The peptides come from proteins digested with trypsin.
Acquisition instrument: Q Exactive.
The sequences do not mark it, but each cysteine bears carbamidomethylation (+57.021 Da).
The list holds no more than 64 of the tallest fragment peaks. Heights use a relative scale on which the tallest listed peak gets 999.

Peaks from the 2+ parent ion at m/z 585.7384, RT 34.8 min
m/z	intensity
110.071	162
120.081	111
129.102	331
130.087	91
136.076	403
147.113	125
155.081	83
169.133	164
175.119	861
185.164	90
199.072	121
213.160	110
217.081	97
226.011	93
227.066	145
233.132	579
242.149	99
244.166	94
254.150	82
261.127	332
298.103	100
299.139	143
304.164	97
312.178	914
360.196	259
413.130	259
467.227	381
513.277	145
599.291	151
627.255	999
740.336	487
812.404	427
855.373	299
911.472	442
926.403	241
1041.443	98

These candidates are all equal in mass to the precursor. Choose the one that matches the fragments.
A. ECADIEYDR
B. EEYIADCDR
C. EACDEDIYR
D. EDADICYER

D, EDADICYER. b and y ions with a match: 2 for A, 2 for B, 2 for C and 8 for D.

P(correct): 99%
Peak identities:
* 136.076 = imm Y
* 175.119 = y1
* 217.081 = a2
* 227.066 = b2-18
* 298.103 = b3-18
* 304.164 = y2
* 413.130 = b4-18
* 467.227 = y3
* 627.255 = y4
* 740.336 = y5
* 855.373 = y6
* 926.403 = y7
* 1041.443 = y8
Looks chimeric with: M[Oxidation]LVNVTADHR (2+, m/z 586.30): b2 261.127, y2 312.178, b3 360.196, y5 599.291, y7 812.404, y8 911.472